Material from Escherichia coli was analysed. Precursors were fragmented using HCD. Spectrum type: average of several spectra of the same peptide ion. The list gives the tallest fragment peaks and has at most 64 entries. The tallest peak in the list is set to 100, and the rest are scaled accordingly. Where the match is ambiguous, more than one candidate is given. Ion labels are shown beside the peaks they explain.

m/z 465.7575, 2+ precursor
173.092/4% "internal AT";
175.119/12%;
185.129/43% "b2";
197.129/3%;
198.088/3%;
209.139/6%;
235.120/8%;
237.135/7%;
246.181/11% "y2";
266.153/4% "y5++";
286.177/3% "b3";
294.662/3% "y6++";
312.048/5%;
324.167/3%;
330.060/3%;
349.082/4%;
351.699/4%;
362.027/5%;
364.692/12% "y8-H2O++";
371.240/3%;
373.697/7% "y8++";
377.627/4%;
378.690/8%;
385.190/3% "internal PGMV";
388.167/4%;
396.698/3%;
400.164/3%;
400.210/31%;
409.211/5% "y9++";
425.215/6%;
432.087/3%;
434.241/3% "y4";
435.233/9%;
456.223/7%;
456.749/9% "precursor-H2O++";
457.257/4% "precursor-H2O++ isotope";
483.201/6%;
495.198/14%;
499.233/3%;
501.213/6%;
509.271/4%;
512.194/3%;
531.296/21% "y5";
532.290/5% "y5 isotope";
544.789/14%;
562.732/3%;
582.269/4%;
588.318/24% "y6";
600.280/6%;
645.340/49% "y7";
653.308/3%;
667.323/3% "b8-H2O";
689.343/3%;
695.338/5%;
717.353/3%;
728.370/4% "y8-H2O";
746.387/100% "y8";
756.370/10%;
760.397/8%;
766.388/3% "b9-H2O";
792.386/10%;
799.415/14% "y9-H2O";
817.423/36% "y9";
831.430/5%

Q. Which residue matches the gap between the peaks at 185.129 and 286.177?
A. Gap 101.048: threonine (T), residue mass 101.048.

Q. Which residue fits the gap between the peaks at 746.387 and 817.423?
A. Peak-to-peak difference 71.036; matches alanine (A), residue mass 71.037.

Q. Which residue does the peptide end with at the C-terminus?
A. K, lysine.

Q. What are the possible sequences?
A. {"LATGGPGMVK": "99%"}

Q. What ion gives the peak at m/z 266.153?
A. Identity of m/z 266.153: y5++ - the last 5 residues (PGMVK), charge 2+.

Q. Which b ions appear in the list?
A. b2 and b3.

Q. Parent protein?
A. Bifunctional aldehyde-alcohol dehydrogenase AdhE (adhE, P0A9Q7), residues 191 to 200.